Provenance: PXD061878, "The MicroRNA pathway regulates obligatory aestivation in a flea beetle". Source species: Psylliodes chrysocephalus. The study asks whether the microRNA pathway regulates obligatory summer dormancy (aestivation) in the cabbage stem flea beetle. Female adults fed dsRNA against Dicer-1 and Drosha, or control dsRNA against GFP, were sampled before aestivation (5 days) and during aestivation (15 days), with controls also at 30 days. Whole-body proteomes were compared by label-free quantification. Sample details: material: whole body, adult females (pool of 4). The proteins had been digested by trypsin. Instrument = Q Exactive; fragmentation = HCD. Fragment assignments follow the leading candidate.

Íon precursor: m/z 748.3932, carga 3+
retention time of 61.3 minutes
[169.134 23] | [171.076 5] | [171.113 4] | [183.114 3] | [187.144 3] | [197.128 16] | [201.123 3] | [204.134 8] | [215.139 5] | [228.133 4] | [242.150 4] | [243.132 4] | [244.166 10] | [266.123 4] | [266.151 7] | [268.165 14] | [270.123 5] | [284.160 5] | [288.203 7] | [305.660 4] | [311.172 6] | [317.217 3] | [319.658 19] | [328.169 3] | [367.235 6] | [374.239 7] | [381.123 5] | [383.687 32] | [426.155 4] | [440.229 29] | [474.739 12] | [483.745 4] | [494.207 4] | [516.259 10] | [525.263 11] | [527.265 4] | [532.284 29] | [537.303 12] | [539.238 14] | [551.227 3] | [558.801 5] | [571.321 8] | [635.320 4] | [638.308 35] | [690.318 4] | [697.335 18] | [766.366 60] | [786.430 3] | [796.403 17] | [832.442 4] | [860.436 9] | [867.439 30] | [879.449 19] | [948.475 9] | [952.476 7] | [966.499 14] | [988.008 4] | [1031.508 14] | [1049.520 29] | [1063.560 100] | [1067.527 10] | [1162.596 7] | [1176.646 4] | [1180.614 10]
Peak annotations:
ion	m/z
y10+	1063.56
b6+	766.37
b5+	638.31
b6++	383.69
y8+	867.44
b7++	440.23
y10++	532.28
b9-H2O+	1049.52
internal PV-CO	169.13
b5++	319.66
b7+	879.45
y6+	697.34
y7+	796.40
internal PV	197.13
internal PVA	268.17
b4+	539.24
b8-H2O++	474.74
y5+	537.30
b9-H2O++	525.26
b9+	1067.53
b10+	1180.61
b8-H2O+	948.48
y2+	204.13
y4+	374.24
b10-H2O+	1162.60
internal PVAV	367.24
internal C(cam)YG	381.12
internal TL	215.14
b4++	270.12
internal VQ	228.13
internal PVAVC(cam)	527.27
b8++	483.75
y11+	1176.65
b2+	266.12
internal QL	242.15
internal AVC(cam)Y	494.21
internal VA	171.11
b3+	426.16
internal LS	201.12
internal TL-CO	187.14
internal LS-H2O	183.11
y3+	317.22
Proposed sequence: HQC(cam)LVQLSTLPVAVC(cam)YGIGK
Est. probability: 99%
PTMs: carbamidomethylation on C3 and carbamidomethylation on C15
Elemental formula: C99H163N27O28S2
Matched intensity: 82%
Cleavages seen: 16 of 19
Protein: DRBM domain-containing protein (PSYICH_LOCUS886, A0A9P0G787)
Position in protein: 343-362
Taxon: Psylliodes chrysocephalus
Precursor neutral mass: 2242.158 Da